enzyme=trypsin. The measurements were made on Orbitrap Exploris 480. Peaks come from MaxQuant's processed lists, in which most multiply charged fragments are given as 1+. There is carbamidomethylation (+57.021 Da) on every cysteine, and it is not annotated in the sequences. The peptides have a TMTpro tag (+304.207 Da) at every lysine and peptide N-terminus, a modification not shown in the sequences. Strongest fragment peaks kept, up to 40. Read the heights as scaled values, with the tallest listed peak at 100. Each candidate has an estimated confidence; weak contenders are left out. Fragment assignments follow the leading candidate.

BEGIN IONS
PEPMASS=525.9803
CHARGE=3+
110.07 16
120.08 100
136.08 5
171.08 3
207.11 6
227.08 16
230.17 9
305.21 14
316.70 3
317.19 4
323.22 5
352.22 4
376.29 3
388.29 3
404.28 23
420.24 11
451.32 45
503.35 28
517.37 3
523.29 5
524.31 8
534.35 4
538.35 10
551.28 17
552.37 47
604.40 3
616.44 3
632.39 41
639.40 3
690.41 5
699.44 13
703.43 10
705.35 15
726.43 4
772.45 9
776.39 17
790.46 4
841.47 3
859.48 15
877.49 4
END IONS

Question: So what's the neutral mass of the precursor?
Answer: Result 1574.919 Da; calc: (m/z − 1.00728) × 3.

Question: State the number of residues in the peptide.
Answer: Peptide length = 9 residues.

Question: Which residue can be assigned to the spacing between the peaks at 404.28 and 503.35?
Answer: The gap comes to 99.07. The residue that fits is valine (V), residue mass 99.07.

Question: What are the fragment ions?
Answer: 451.32 -> y1 | 552.37 -> y2 | 699.44 -> y3 | 404.28 -> b1 | 503.35 -> b2 | 632.39 -> b3 | 703.43 -> b4 | 790.46 -> b5 | 877.49 -> b6 | 534.35 -> y2-18 | 772.45 -> b5-18 | 859.48 -> b6-18 | 376.29 -> a1 | 604.40 -> a3 | 120.08 -> F immonium | 305.21 -> tag ion

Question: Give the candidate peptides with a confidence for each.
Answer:
1. VVEASSFTK 99%

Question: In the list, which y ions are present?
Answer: y1, y2 and y3.

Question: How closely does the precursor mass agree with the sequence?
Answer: Calculation gives m/z 525.9794, hence an error of +1.6 ppm.